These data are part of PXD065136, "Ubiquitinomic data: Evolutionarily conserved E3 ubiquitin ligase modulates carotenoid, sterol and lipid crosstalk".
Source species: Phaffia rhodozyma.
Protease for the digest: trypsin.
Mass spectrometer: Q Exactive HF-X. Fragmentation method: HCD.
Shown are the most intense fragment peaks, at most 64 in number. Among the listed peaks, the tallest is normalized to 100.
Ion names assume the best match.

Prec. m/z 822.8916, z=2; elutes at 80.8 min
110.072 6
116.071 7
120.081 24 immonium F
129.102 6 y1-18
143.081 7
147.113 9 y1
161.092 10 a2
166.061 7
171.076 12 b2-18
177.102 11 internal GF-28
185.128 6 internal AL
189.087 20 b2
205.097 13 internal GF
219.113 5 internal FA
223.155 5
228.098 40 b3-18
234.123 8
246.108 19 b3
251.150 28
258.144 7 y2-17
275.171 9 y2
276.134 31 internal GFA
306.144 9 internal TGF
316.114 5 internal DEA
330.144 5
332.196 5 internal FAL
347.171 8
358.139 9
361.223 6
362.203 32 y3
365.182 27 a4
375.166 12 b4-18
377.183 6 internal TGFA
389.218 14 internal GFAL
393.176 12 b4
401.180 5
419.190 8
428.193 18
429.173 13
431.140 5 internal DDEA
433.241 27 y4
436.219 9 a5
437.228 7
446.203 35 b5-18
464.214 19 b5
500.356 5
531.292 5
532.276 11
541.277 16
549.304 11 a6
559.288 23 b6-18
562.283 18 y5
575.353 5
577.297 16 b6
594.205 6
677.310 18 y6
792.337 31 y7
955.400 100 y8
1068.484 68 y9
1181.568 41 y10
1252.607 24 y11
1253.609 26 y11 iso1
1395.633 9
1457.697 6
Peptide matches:
- STGFALIYDDEASQK: 0.99
Mods: none; Elemental formula: C72H109N17O27; Bond coverage: 13 of 14; From protein: 40S ribosomal protein S24 (A0A0F7SHV2); Protein positions: 78-92; Observed mass: 1643.769 Da; Order not shown by the fragments: S1-T2